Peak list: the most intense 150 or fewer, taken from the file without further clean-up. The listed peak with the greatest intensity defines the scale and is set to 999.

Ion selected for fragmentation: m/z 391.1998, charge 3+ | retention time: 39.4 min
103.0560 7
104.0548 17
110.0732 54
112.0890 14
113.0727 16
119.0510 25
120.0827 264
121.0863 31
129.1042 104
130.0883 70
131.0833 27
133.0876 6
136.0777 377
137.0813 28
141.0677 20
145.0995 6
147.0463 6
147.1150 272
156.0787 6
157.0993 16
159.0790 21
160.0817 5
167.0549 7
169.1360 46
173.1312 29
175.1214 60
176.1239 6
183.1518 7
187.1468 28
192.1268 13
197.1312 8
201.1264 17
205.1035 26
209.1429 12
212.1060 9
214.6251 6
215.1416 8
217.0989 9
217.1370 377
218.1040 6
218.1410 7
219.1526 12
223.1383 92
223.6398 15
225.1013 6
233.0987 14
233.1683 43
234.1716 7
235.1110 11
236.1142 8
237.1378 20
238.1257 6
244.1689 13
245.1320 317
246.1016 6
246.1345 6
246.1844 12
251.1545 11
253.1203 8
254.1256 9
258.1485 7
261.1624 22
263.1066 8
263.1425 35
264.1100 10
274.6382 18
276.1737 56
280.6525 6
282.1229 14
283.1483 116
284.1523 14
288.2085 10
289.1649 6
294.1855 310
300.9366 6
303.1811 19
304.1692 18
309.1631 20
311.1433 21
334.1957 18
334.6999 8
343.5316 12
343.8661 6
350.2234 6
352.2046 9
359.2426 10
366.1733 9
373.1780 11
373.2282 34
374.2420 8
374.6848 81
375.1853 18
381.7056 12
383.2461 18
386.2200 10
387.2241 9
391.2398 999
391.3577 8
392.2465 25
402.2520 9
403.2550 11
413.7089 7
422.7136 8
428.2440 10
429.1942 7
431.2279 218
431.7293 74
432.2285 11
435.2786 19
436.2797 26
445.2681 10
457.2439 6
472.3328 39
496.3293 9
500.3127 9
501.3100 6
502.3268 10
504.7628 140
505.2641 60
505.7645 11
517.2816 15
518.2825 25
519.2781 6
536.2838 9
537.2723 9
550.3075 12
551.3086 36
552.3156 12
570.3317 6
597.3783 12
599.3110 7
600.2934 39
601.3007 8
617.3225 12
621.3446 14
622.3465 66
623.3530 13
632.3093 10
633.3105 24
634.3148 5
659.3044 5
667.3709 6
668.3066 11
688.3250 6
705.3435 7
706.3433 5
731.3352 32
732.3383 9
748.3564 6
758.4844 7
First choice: YFLMGDNRR (confidence 99%)
Molecular formula: C51H78N16O14S
Monoisotopic mass: 1170.5604 Da
Share of listed intensity explained: 32%
Bonds covered: 7 of 8
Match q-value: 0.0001
Taxon: Brochothrix thermosphacta
Neutral mass: 1170.578 Da
Residues whose order the peaks leave open: N7-R8
Fragment matches: 104.0548 immonium M, 112.0890 immonium R-NH3, 120.0827 immonium F, 121.0863 immonium F iso1, 136.0777 immonium Y, 137.0813 immonium Y iso1, 175.1214 y1, 176.1239 y1 iso1, 214.6251 y3-NH3++, 223.1383 y3++, 223.6398 y3++ iso1, 280.6525 y4++, 283.1483 a2, 284.1523 a2 iso1, 309.1631 y5++, 311.1433 b2, 366.1733 y6-NH3++, 374.6848 y6++, 375.1853 y6++ iso1, 422.7136 y7-NH3++, 428.2440 y3-NH3, 431.2279 y7++, 431.7293 y7++ iso1, 432.2285 y7++ iso2, 445.2681 y3, 504.7628 y8++, 505.2641 y8++ iso1, 505.7645 y8++ iso2, 599.3110 y5-H2O, 600.2934 y5-NH3, 601.3007 y5-NH3 iso1, 617.3225 y5, 731.3352 y6-NH3, 732.3383 y6-NH3 iso1, 748.3564 y6
Probable co-eluting peptide: GSHFFTLHVK [z=3] - 147.1150 y1, 246.1844 y2, 282.1229 b3, 383.2461 y3, 429.1942 b4, 496.3293 y4, 597.3783 y5

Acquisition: Sample details: material: bacterial cells; medium: meat simulation medium; time: exponential growth phase. Digestion of the proteins employed trypsin. How were the spectra acquired? On Q Exactive HF-X, using HCD.